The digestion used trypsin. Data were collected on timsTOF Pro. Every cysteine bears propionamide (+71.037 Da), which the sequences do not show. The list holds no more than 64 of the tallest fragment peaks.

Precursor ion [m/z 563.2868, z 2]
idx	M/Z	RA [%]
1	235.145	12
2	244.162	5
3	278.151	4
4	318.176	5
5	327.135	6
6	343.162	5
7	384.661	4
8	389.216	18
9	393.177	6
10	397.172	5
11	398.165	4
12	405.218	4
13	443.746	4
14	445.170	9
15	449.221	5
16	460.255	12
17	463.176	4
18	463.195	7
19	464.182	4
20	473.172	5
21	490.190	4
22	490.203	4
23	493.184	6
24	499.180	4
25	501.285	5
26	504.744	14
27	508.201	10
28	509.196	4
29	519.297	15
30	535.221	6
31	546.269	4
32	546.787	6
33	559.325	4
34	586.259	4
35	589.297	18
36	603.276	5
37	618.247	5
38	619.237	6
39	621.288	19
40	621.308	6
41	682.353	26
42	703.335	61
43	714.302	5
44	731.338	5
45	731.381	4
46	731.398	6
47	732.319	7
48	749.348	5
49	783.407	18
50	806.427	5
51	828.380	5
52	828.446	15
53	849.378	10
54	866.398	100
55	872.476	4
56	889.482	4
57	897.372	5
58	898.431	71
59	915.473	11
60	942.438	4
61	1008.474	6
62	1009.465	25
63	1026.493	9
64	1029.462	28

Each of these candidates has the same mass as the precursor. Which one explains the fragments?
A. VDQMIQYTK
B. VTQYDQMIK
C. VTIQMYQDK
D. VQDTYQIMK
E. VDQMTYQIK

Option D.

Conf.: confident, 99%
Labelled peaks: y2+ 278.151 | b3+ 343.162 | int(TYQ) 393.177 | y4-H2O+ 501.285 | y8-H2O++ 504.744 | int(QDTY) 508.201 | y4+ 519.297 | y5+ 682.353 | y6+ 783.407 | y7+ 898.431 | y8-H2O+ 1008.474 | y8-NH3+ 1009.465 | y8+ 1026.493